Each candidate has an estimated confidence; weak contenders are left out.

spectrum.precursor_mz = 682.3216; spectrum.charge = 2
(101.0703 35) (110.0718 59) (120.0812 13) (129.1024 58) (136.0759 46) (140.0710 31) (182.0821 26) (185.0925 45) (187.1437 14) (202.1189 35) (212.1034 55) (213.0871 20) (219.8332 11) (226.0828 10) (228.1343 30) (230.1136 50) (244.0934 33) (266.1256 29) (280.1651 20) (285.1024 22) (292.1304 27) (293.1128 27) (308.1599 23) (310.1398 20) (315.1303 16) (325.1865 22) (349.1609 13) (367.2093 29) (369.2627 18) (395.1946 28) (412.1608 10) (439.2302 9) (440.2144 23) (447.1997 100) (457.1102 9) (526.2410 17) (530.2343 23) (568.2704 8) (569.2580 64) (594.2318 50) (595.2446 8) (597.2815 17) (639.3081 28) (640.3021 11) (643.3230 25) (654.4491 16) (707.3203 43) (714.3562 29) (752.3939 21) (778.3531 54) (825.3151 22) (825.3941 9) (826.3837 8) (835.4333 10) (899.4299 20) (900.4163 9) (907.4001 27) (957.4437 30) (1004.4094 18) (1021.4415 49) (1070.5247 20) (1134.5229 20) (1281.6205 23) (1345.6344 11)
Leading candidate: QTLNEAIM(ox)HQY
Est. probability: 0.99
Elemental formula: C58H90N16O20S
Calculated monoisotopic mass: 1362.6238 Da
Precursor mass error: +3.6 ppm
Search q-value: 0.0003
Protein's organism: Homo sapiens
Order not fixed by the main ion series: Q1-T2
Peak annotations:
mz,ion
182.0821,y1
310.1398,y2
447.1997,y3
594.2318,y4
707.3203,y5
778.3531,y6
907.4001,y7
1021.4415,y8
1134.5229,y9
230.1136,b2
292.1304,y2-H2O
293.1128,y2-NH3
530.2343,y4-CH4SO
643.3230,y5-CH4SO
714.3562,y6-CH4SO
957.4437,y8-CH4SO
1004.4094,y8-NH3
1070.5247,y9-CH4SO
212.1034,b2-H2O
213.0871,b2-NH3
325.1865,b3-H2O
439.2302,b4-H2O
440.2144,b4-NH3
568.2704,b5-H2O
569.2580,b5-NH3
639.3081,b6-H2O
640.3021,b6-NH3
752.3939,b7-H2O
899.4299,b8-H2O
900.4163,b8-NH3
101.0703,a1
202.1189,a2
226.0828,NE-H2O internal
228.1343,LN internal
244.0934,NE internal
266.1256,HQ internal
285.1024,M(ox)H internal
315.1303,NEA internal
526.2410,IM(ox)HQ internal
110.0718,H immonium
136.0759,Y immonium

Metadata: Species: Homo sapiens. Experimental condition: extract: MHC class I immunoprecipitated peptides. Which protease was used? None; the peptides were measured undigested. The peptides were measured on orbitrap.